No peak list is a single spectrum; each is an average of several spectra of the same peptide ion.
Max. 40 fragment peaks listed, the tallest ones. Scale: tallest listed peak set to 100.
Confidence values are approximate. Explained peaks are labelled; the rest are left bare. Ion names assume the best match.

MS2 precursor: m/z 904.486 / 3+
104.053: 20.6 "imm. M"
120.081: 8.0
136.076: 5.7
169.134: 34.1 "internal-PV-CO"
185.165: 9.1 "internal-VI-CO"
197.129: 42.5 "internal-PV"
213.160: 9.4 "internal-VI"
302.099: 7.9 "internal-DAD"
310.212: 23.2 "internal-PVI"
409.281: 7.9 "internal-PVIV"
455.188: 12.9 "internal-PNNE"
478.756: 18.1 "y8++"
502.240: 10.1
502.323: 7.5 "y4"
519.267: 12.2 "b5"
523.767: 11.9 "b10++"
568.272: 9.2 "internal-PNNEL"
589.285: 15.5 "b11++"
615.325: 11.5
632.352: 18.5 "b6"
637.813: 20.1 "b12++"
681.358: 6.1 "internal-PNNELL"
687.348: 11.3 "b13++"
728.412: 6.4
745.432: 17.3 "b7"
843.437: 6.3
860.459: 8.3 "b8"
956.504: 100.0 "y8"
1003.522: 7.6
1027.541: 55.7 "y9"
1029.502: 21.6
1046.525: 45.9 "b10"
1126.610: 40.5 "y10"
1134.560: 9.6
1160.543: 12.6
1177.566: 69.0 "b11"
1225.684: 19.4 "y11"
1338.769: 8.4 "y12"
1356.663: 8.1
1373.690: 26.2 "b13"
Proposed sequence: (+43.01)-HGPLALIDADMPVIVVAPNNELLEK - 99%
Mods: carbamylation on the N-terminus
Chemical formula: C121H199N31O37S
Calculated monoisotopic mass: 2710.4364 Da
Bond coverage: 13 of 24
Protein: Glutamine--fructose-6-phosphate aminotransferase [isomerizing] (glmS, P17169)
Position in protein: 505-529
Protein's organism: Escherichia coli
Residues the ladder does not order: H1-A5, A9-D10, P18-E21, L22-K25

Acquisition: Species: Escherichia coli. Fragmentation technique: HCD.